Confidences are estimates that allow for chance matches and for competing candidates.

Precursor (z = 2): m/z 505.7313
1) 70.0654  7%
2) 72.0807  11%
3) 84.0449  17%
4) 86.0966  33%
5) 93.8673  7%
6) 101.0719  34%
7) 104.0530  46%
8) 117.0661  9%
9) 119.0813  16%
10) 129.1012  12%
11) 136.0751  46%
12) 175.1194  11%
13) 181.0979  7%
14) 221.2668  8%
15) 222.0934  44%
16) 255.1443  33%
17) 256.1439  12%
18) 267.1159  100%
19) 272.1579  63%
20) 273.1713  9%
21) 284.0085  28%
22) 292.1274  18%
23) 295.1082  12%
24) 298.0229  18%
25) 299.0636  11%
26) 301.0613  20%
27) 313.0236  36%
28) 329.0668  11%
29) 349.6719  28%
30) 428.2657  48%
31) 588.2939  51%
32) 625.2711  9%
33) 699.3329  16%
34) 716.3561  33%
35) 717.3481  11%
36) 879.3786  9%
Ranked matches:
- MYQC[Carbamidomethyl]GVPR (prob. 99%)
Modified residues: carbamidomethylation on C4 | Theoretical neutral mass: 1009.4474 Da | Backbone bonds with an ion: 4 of 7 | From protein: DNA-directed RNA polymerase subunit beta' (rpoC, Q04IK7) | Residues: 353-360 | Protein's organism: Streptococcus pneumoniae
Fragment annotation: {"Imm-P": 70.0654, "Imm-V": 72.0807, "Imm-Q-17": 84.0449, "Imm-Q": 101.0719, "Imm-M": 104.0530, "Imm-Y": 136.0751, "y1": 175.1194, "y2-17": 255.1443, "a2": 267.1159, "internal YQ": 292.1274, "b2": 295.1082, "y4": 428.2657, "y5": 588.2939, "y6-17": 699.3329, "y6": 716.3561}

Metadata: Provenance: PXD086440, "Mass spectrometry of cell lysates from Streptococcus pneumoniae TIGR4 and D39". The study covers Streptococcus pneumoniae TIGR4 and Streptococcus pneumoniae D39. Cell lysates of Streptococcus pneumoniae strains TIGR4, a TIGR4 prp deletion mutant and D39 were fractionated by size-exclusion chromatography to identify an unknown protease. Protein bands from SDS-PAGE of the collected fractions were excised and identified by LC-MS/MS. Digestion: trypsin. MS used: Q Exactive HF.